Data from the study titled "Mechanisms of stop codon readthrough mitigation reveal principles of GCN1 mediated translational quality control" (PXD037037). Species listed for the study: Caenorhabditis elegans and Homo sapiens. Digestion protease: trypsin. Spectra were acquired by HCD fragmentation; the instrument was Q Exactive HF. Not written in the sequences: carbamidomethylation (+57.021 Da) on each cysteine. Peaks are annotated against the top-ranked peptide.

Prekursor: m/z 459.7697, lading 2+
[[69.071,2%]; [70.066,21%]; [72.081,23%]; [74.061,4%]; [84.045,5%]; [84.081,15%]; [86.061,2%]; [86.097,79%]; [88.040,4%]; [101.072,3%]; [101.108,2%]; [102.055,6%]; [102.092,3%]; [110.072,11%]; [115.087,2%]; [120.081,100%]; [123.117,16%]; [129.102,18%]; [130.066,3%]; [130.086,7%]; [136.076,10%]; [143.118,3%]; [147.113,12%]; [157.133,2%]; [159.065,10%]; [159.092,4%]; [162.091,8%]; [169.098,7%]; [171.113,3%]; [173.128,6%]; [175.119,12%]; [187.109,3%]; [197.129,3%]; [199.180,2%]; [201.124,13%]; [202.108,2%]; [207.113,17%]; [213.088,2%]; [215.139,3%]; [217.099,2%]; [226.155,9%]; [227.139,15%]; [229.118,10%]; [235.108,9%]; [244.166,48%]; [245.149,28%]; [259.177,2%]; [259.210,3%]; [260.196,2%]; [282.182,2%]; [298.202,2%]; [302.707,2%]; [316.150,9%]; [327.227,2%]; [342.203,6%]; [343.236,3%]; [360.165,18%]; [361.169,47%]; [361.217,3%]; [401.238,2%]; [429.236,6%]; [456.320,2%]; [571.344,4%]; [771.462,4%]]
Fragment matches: 147.113 y1 +K | 244.166 y2 +P | 343.236 y3 +V | 456.320 y4 +L | 571.344 y5 +D | 771.462 y7 +SI | 235.108 b2 +FS | 129.102 y1-H2O | 130.086 y1-NH3 | 226.155 y2-H2O | 227.139 y2-NH3 | 217.099 b2-H2O | 207.113 a2 | 173.128 internal-SI-CO | 197.129 internal-VP | 201.124 internal-SI | 229.118 internal-ID | 316.150 internal-SID | 342.203 internal-IDL | 429.236 internal-SIDL | 70.066 imm P | 72.081 imm V | 84.081 imm K-NH3 | 86.097 imm L/I | 88.040 imm D | 101.108 imm K | 120.081 imm F
Assignment: FSIDLVPK [fairly high]
Modified residues: none
Elemental formula: C44H71N9O12
Calculated mass: 917.5222 Da
Bonds covered: 7 of 7
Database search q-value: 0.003
Organism: Caenorhabditis elegans
Stretches of unproven order: none